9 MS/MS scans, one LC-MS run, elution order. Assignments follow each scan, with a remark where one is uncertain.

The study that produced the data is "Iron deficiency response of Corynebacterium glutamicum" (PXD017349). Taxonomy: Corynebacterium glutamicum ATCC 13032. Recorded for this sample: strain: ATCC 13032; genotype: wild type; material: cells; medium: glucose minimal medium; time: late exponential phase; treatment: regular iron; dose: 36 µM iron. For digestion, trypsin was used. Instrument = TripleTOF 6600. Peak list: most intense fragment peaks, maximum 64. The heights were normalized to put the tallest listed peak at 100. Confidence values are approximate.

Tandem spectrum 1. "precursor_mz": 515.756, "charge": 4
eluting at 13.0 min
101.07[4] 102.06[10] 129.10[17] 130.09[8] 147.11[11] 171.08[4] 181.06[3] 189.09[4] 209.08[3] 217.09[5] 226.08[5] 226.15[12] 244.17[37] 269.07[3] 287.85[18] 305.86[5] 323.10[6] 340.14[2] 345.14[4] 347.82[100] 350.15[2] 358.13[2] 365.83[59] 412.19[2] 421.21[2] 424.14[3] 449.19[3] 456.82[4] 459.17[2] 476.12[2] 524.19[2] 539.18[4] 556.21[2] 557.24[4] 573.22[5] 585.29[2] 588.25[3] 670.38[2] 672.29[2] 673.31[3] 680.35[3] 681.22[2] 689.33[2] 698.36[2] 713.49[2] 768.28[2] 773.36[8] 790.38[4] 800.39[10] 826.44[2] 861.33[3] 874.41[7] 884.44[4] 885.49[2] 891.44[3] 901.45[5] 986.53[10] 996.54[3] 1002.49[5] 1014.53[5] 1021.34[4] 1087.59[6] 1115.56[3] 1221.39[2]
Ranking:
1. M[+15.9949]RIHDVYTHLSADNFPK (60%)
2. other (40%)
Ion assignments: 244.17 [y2], 129.10 [y1-18], 226.15 [y2-18], 147.11 [y1], 130.09 [y1-17], 874.41 [y8-17], 585.29 [b9^2]

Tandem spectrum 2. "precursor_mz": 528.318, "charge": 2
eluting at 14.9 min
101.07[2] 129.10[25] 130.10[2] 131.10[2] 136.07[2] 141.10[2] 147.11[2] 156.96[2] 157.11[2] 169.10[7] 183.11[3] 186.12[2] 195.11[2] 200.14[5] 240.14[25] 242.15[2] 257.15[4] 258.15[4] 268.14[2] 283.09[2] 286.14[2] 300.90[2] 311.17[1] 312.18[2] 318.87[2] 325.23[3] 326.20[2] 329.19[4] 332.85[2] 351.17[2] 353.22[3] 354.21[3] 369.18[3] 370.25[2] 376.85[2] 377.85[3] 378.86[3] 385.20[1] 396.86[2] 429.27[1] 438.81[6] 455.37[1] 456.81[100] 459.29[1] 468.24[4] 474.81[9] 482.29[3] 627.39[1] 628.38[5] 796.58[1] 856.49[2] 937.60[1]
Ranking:
1. AKEVPAAIQK picked at isotope +1 (80%)
2. other (20%)
Ion assignments: 129.10 [y1-18], 257.15 [y5-17^2], 329.19 [b3], 258.15 [y2-17], 147.11 [y1], 101.07 [imm. Q], 370.25 [y3-18], 311.17 [b3-18], 459.29 [y4], 627.39 [y6]

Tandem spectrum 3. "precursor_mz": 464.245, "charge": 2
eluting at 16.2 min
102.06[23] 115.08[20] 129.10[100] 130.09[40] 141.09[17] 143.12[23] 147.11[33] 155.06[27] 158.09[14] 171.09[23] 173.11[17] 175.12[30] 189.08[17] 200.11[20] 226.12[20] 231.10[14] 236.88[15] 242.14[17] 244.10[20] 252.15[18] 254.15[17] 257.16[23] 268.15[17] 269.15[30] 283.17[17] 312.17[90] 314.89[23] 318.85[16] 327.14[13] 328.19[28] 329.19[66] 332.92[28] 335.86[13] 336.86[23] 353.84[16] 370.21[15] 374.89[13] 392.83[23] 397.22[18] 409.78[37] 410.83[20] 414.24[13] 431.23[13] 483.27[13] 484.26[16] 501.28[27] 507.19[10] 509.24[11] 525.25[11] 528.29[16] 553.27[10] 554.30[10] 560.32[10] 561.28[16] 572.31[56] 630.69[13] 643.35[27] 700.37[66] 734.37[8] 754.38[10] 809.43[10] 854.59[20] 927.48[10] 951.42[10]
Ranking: unknown

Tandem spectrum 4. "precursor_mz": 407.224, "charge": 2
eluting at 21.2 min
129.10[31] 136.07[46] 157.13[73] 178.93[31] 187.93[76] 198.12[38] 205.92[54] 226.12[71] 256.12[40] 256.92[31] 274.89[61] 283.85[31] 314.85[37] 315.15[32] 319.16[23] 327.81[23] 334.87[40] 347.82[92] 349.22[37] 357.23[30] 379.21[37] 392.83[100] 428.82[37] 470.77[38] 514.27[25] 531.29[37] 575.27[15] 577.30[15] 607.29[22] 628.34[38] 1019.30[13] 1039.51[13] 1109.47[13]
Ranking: none found

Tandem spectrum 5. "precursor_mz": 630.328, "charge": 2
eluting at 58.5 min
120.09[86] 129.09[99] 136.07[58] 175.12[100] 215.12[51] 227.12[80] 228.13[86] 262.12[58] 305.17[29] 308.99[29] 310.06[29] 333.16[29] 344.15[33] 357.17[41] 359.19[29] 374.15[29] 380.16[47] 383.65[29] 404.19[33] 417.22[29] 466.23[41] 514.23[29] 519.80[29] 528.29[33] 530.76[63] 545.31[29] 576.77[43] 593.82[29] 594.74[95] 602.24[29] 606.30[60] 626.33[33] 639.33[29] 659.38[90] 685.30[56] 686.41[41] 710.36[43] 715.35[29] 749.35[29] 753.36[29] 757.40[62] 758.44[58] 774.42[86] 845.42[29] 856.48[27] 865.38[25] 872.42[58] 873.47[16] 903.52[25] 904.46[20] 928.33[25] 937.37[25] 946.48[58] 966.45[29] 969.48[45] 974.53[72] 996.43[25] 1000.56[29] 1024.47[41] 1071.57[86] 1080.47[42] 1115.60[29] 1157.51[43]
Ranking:
1. STPTVDEILER (80%)
2. other (20%)
Ion assignments: 175.12 [y1], 659.38 [y5], 1071.57 [y9], 974.53 [y8], 873.47 [y7]

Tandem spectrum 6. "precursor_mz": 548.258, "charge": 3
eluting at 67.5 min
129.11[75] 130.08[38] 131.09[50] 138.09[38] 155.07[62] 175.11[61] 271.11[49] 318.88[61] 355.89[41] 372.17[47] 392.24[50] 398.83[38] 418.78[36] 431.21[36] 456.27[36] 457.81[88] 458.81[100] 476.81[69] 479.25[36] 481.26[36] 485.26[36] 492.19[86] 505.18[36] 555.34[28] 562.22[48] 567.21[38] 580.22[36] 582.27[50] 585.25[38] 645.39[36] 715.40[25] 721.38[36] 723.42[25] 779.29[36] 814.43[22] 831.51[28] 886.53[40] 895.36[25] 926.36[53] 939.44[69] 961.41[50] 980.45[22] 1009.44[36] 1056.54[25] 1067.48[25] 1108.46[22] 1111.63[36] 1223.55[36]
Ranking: no confident match

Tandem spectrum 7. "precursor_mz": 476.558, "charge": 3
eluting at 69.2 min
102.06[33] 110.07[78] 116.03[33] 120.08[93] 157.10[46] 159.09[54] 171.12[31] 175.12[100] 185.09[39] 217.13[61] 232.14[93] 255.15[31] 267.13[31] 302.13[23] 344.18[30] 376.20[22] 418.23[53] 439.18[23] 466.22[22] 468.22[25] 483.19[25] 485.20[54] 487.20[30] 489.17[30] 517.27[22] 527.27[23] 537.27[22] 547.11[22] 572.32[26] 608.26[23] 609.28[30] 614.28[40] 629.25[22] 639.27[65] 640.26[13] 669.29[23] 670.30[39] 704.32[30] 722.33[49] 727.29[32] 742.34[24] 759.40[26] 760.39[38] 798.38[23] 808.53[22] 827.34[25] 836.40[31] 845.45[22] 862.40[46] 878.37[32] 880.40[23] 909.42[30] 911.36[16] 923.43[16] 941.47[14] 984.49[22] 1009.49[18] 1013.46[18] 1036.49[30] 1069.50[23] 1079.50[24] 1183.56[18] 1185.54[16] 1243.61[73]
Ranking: no confident match

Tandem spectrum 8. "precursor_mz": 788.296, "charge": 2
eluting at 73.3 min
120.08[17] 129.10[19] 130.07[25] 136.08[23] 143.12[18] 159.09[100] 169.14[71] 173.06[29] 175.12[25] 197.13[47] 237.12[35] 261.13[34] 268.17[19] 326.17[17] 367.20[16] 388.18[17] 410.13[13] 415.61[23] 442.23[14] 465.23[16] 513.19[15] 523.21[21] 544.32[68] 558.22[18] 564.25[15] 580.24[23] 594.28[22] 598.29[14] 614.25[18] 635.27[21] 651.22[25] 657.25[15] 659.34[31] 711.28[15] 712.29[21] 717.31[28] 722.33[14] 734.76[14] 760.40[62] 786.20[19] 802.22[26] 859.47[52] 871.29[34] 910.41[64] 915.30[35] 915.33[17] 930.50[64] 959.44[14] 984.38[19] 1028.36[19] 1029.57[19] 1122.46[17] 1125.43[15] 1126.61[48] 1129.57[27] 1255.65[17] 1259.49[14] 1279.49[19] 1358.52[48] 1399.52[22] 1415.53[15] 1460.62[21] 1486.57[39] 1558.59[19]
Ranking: unknown

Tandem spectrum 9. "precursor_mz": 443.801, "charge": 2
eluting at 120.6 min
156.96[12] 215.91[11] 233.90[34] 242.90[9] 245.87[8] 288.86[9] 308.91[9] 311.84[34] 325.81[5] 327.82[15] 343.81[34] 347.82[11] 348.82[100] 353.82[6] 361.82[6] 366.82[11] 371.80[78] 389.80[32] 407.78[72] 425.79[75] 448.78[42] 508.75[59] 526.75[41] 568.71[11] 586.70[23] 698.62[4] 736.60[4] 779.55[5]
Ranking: no confident match